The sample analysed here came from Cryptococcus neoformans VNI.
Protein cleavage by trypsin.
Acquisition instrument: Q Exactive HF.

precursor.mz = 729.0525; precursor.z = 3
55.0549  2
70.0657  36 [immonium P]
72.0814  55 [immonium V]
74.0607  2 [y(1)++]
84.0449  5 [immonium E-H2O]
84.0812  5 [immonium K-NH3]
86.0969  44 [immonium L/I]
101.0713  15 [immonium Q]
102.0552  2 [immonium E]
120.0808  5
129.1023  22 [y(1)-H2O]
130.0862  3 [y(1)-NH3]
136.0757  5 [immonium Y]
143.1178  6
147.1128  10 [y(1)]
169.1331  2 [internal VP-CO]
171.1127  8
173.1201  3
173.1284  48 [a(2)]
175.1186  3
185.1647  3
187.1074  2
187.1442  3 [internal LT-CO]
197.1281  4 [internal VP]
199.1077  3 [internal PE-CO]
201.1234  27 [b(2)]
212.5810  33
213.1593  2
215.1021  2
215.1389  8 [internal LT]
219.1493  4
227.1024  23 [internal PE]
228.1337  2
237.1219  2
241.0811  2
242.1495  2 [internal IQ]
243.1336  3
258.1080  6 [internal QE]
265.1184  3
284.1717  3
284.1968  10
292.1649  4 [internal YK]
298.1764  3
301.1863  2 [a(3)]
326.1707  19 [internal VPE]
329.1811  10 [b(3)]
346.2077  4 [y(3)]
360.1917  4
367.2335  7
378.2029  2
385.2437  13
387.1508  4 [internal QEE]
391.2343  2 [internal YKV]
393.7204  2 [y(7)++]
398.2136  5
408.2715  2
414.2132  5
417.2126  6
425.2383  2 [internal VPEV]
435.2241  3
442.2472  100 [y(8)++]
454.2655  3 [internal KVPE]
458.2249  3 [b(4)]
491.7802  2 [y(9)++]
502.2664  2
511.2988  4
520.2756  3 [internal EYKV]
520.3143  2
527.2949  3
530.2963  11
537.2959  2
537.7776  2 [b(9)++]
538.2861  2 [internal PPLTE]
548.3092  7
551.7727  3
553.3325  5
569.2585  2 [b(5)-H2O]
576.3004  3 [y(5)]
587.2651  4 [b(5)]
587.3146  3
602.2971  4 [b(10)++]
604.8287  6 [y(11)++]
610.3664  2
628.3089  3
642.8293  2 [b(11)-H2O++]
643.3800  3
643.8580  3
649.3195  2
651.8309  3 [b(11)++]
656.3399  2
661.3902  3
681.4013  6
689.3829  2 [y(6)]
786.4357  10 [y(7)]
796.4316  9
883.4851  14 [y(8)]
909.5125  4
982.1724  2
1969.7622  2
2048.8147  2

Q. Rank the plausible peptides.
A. SIQEEYKVPEVPPLTEAQK (prob. 0.99)